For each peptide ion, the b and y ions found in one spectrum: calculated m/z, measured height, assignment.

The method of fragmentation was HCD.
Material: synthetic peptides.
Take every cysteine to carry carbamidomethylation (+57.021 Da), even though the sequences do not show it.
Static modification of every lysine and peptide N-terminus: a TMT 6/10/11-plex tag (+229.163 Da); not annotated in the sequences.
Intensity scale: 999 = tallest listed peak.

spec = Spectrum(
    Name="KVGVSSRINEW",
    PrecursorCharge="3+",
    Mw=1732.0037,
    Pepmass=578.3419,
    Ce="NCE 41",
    peaks={205.097: (470, "y1"), 294.218: (999, "b1^2"), 343.752: (411, "b2^2"), 372.263: (940, "b3^2"), 421.797: (764, "b4^2"), 465.313: (999, "b5^2"), 508.829: (764, "b6^2"), 586.879: (118, "b7^2"), 587.428: (294, "b1"), 643.421: (59, "b8^2"), 700.443: (118, "b9^2"), 717.368: (59, "y5"), 743.518: (118, "b3"), 804.400: (294, "y6"), 842.586: (118, "b4"), 891.432: (588, "y7"), 929.618: (59, "b5"), 990.500: (176, "y8"), 1016.650: (59, "b6"), 1047.522: (881, "y9"), 1146.590: (823, "y10")}
)

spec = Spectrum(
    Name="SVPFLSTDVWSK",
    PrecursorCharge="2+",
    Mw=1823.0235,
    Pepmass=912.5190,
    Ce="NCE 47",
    peaks={317.202: (999, "b1"), 376.276: (140, "y1"), 416.271: (320, "b2"), 463.308: (160, "y2"), 513.323: (20, "b3"), 649.387: (70, "y3"), 660.392: (60, "b4"), 748.456: (40, "y4"), 773.476: (20, "b5"), 863.482: (10, "y5"), 1076.583: (20, "b8")}
)

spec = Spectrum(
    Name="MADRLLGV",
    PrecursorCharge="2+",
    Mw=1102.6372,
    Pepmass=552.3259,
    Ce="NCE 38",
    peaks={118.086: (333, "y1"), 175.108: (512, "y2"), 288.192: (128, "y3"), 352.192: (999, "b4^2"), 361.211: (410, "b1"), 401.276: (51, "y4"), 408.734: (205, "b5^2"), 432.248: (256, "b2"), 465.276: (282, "b6^2"), 493.786: (282, "b7^2"), 547.275: (819, "b3"), 557.377: (768, "y5"), 672.404: (77, "y6"), 743.441: (384, "y7")}
)

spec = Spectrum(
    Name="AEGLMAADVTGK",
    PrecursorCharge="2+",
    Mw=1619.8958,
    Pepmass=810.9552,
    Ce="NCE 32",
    peaks={301.207: (420, "b1"), 376.276: (480, "y1"), 430.250: (669, "b2"), 433.297: (480, "y2"), 487.271: (360, "b3"), 534.345: (519, "y3"), 600.355: (609, "b4"), 633.413: (979, "y4"), 731.396: (619, "b5"), 748.440: (340, "y5"), 802.433: (819, "b6"), 819.477: (450, "y6"), 873.470: (260, "b7"), 890.514: (579, "y7"), 988.497: (999, "b8"), 1021.555: (490, "y8"), 1087.566: (240, "b9"), 1134.639: (110, "y9"), 1188.613: (180, "b10"), 1191.661: (480, "y10"), 1245.635: (140, "b11"), 1320.703: (250, "y11")}
)

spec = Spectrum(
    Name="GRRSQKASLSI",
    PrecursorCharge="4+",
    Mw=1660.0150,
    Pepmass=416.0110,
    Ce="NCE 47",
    peaks={132.102: (999, "y1"), 200.469: (60, "b3^3"), 219.134: (350, "y2"), 222.150: (60, "b2^2"), 229.480: (30, "b4^3"), 272.166: (50, "b5^3"), 287.192: (220, "b1"), 300.201: (100, "b3^2"), 343.717: (430, "b4^2"), 391.252: (150, "b6^3"), 407.746: (210, "b5^2"), 414.931: (180, "b7^3"), 443.293: (100, "b2"), 443.942: (50, "b8^3"), 490.287: (50, "y5"), 621.893: (170, "b7^2"), 665.409: (50, "b8^2"), 814.484: (130, "b5")}
)

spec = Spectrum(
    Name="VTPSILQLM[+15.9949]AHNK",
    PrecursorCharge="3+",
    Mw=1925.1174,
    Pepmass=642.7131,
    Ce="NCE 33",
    peaks={314.192: (631, "y3^2"), 329.239: (210, "b1"), 349.711: (263, "y4^2"), 376.276: (421, "y1"), 423.229: (184, "y5^2"), 430.286: (237, "b2"), 479.771: (237, "y6^2"), 490.319: (946, "y2"), 543.800: (79, "y7^2"), 600.342: (79, "y8^2"), 614.371: (368, "b4"), 627.378: (762, "y3"), 698.415: (552, "y4"), 718.910: (79, "b11^2"), 727.455: (999, "b5"), 748.926: (79, "y11^2"), 775.932: (53, "b12^2"), 799.450: (105, "y12^2"), 840.539: (473, "b6"), 845.450: (184, "y5"), 958.534: (79, "y6"), 968.598: (342, "b7"), 1081.682: (105, "b8"), 1086.593: (53, "y7"), 1228.717: (26, "b9"), 1299.754: (26, "b10")}
)

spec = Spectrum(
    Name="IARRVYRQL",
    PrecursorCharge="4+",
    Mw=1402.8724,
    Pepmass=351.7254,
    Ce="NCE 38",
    peaks={132.102: (300, "y1"), 242.836: (400, "b4^3"), 275.859: (112, "b5^3"), 285.700: (350, "b3^2"), 330.213: (262, "b6^3"), 330.870: (75, "y7^3"), 343.254: (899, "b1"), 354.549: (212, "y8^3"), 363.750: (137, "b4^2"), 382.247: (749, "b7^3"), 413.285: (75, "b5^2"), 414.291: (312, "b2"), 416.262: (237, "y3"), 417.751: (87, "y6^2"), 424.933: (112, "b8^3"), 494.816: (999, "b6^2"), 495.801: (262, "y7^2"), 570.393: (162, "b3"), 579.325: (350, "y4"), 678.393: (225, "y5")}
)

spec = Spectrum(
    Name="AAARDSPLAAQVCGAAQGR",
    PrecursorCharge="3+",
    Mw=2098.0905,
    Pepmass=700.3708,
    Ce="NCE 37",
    peaks={175.119: (985, "y1"), 216.122: (69, "y4^2"), 232.140: (361, "y2"), 300.195: (208, "b4^2"), 301.207: (458, "b1"), 357.708: (583, "b5^2"), 360.199: (222, "y3"), 372.244: (638, "b2"), 401.224: (236, "b6^2"), 431.236: (333, "y4"), 443.282: (666, "b3"), 449.751: (125, "b7^2"), 502.273: (222, "y5"), 506.293: (680, "b8^2"), 541.811: (930, "b9^2"), 559.295: (763, "y6"), 577.330: (749, "b10^2"), 599.383: (69, "b4"), 641.359: (985, "b11^2"), 690.893: (166, "b12^2"), 714.410: (208, "b5"), 719.325: (999, "y7"), 770.909: (69, "b13^2"), 799.420: (69, "b14^2"), 801.442: (111, "b6"), 818.394: (583, "y8"), 898.494: (111, "b7"), 946.452: (264, "y9"), 1011.578: (125, "b8"), 1017.489: (500, "y10"), 1082.616: (153, "b9"), 1088.527: (361, "y11"), 1153.653: (180, "b10"), 1201.611: (111, "y12"), 1298.663: (222, "y13"), 1385.695: (153, "y14"), 1500.722: (55, "y15")}
)

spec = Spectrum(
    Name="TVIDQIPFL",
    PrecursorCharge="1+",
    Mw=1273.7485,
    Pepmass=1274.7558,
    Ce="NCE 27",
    peaks={331.218: (30, "b1"), 376.223: (30, "y3"), 430.286: (70, "b2"), 543.370: (90, "b3"), 658.397: (290, "b4"), 786.456: (609, "b5"), 899.540: (999, "b6"), 996.593: (20, "b7"), 1143.661: (100, "b8")}
)

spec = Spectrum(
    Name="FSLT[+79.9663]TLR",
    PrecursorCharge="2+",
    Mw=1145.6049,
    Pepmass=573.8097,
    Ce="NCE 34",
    peaks={175.119: (999, "y1"), 288.203: (110, "y2"), 377.239: (220, "b1"), 389.251: (390, "y3"), 464.271: (130, "b2"), 577.355: (150, "b3")}
)

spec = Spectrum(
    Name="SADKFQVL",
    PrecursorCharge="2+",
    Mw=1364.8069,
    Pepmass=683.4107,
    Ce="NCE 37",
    peaks={132.102: (20, "y1"), 231.170: (50, "y2"), 317.202: (150, "b1"), 388.239: (70, "b2"), 430.766: (140, "b4^2"), 503.266: (420, "b3"), 504.300: (250, "b5^2"), 568.329: (999, "b6^2"), 617.863: (270, "b7^2"), 860.524: (10, "b4"), 863.555: (100, "y5"), 1007.593: (10, "b5"), 1049.619: (50, "y7"), 1135.651: (10, "b6")}
)

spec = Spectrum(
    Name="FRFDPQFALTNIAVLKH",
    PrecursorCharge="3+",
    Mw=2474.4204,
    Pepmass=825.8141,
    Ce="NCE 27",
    peaks={156.077: (397, "y1"), 313.713: (60, "y3^2"), 363.247: (84, "y4^2"), 398.221: (999, "b4^2"), 398.766: (120, "y5^2"), 455.308: (48, "y6^2"), 512.329: (72, "y7^2"), 513.335: (385, "y2"), 562.853: (108, "y8^2"), 584.311: (84, "b7^2"), 619.395: (72, "y9^2"), 619.830: (169, "b8^2"), 626.419: (349, "y3"), 654.914: (36, "y10^2"), 676.372: (361, "b9^2"), 725.487: (289, "y4"), 726.896: (325, "b10^2"), 783.917: (542, "b11^2"), 795.435: (325, "b4"), 796.524: (566, "y5"), 840.459: (927, "b12^2"), 875.978: (493, "b13^2"), 909.608: (96, "y6"), 925.512: (469, "b14^2"), 982.054: (217, "b15^2"), 1023.651: (144, "y7"), 1124.699: (96, "y8"), 1160.683: (265, "b16^2"), 1681.000: (108, "y13")}
)

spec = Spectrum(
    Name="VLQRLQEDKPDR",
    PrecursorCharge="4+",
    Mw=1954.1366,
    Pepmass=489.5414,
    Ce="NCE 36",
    peaks={175.119: (749, "y1"), 329.239: (200, "b1"), 363.745: (100, "b4^2"), 372.732: (649, "y4^2"), 387.199: (100, "y3"), 430.245: (150, "y5^2"), 442.323: (250, "b2"), 494.767: (150, "y6^2"), 523.656: (300, "b9^3"), 542.976: (100, "y11^3"), 548.837: (100, "b7^2"), 558.796: (250, "y7^2"), 594.349: (999, "b11^3"), 606.351: (649, "b8^2"), 615.338: (200, "y8^2"), 813.960: (150, "y11^2")}
)

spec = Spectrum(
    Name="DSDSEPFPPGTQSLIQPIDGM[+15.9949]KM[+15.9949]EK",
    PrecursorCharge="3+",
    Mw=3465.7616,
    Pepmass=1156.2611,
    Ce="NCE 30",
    peaks={345.197: (47, "b1"), 376.276: (71, "y1"), 432.229: (12, "b2"), 505.318: (24, "y2"), 547.256: (200, "b3"), 607.338: (329, "y6^2"), 634.288: (59, "b4"), 652.354: (12, "y3"), 664.851: (35, "y7^2"), 763.331: (447, "b5"), 769.920: (188, "y9^2"), 833.949: (82, "y10^2"), 860.383: (59, "b6"), 890.491: (35, "y11^2"), 947.033: (12, "y12^2"), 990.549: (24, "y13^2"), 1007.452: (999, "b7"), 1054.578: (12, "y14^2"), 1104.505: (82, "b8"), 1133.613: (35, "y16^2"), 1182.139: (24, "y17^2"), 1213.668: (59, "y6"), 1230.666: (306, "y18^2"), 1258.579: (47, "b10"), 1328.695: (35, "y7"), 1352.726: (82, "y20^2"), 1359.627: (47, "b11"), 1487.685: (24, "b12"), 1538.832: (129, "y9"), 1574.717: (12, "b13"), 1666.891: (24, "y10"), 1800.885: (35, "b15"), 1928.944: (24, "b16")}
)